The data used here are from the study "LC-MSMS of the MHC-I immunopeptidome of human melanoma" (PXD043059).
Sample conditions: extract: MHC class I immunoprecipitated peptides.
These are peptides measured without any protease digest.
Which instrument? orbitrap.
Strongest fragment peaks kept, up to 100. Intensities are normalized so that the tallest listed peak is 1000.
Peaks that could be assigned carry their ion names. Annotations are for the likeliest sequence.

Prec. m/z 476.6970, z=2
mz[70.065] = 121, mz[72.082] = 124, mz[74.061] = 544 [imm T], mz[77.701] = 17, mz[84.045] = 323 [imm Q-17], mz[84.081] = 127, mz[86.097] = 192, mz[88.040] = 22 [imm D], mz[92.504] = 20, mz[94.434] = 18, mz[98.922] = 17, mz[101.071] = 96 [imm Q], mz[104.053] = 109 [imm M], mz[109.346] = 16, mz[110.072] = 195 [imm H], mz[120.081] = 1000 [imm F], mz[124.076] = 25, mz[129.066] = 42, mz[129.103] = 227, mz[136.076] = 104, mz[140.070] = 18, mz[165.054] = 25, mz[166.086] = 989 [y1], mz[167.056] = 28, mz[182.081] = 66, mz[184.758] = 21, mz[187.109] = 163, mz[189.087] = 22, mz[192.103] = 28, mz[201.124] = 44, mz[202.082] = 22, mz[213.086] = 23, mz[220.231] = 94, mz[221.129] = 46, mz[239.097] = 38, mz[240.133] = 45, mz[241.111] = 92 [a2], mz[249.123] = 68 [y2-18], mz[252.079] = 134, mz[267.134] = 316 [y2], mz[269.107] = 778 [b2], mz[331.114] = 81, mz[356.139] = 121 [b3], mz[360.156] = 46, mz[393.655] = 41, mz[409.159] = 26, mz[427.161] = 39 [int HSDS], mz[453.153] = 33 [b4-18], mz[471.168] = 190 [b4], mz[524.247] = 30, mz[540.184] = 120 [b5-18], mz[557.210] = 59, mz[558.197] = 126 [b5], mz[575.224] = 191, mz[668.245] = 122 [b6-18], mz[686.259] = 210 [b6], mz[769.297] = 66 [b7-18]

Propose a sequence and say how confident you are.
MHSDSQTF
Match confidence: firm

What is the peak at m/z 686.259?
What appears at m/z 686.259 is b6, namely the first 6 residues (MHSDSQ), charge 1+.

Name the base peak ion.
Ion: imm F. m/z: 120.081. Corresponds to the immonium ion of phenylalanine.